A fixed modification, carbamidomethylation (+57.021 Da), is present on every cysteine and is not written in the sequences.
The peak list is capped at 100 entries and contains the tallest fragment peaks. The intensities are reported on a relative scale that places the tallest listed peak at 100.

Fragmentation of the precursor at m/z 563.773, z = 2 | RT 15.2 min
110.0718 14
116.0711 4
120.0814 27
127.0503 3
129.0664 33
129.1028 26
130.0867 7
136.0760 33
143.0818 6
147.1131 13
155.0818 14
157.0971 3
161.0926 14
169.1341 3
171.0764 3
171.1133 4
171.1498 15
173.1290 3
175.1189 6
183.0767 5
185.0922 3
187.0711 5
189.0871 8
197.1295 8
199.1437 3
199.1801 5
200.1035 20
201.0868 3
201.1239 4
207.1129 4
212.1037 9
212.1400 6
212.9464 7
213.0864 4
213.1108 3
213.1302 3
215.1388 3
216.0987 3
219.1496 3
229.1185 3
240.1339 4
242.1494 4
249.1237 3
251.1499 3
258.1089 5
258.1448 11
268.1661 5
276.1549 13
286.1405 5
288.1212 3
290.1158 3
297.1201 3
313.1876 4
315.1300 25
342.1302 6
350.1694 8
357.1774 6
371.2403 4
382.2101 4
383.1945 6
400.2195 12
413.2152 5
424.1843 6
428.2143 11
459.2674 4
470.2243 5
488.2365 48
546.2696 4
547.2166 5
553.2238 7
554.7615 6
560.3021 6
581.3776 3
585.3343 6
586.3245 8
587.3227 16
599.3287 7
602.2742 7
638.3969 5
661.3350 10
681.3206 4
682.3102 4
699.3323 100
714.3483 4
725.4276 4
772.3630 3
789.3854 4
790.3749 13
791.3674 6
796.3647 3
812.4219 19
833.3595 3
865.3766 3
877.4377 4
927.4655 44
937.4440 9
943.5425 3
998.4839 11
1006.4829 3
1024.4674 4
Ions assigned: y1 +K = 147.11 | y2 +E = 276.15 | y4 +PD = 488.24 | y5 +N = 602.27 | y6 +P = 699.33 | y6(2+) = 350.17 | y7 +L = 812.42 | y9 +AD = 998.48 | b2 +GA = 129.07 | b3 +A = 200.10 | b4 +D = 315.13 | b5 +L = 428.21 | y1-H2O = 129.10 | y1-NH3 = 130.09 | y2-H2O = 258.14 | y4-H2O = 470.22 | y6-H2O = 681.32 | y6-NH3 = 682.31 | b4-H2O = 297.12 | a5 = 400.22 | internal AAD = 258.11 | internal PDE = 342.13 | internal PNPD = 424.18 | internal PNPDE = 553.22
Plausible peptides:
1) GAADLPNPDEK [high]
Chemical formula: C47H75N13O19
Intensity explained: 45%
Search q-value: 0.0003
Protein match: Uncharacterized protein LOC322379 precursor (tfpil, E7FAB1)
Precursor neutral mass: 1125.531 Da

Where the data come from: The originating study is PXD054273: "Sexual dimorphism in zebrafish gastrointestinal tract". The sample material stems from Danio rerio. Experimental condition: material: gastrointestinal tract. Digested with trypsin. The instrument in this experiment was Q Exactive HF; ions were fragmented by HCD.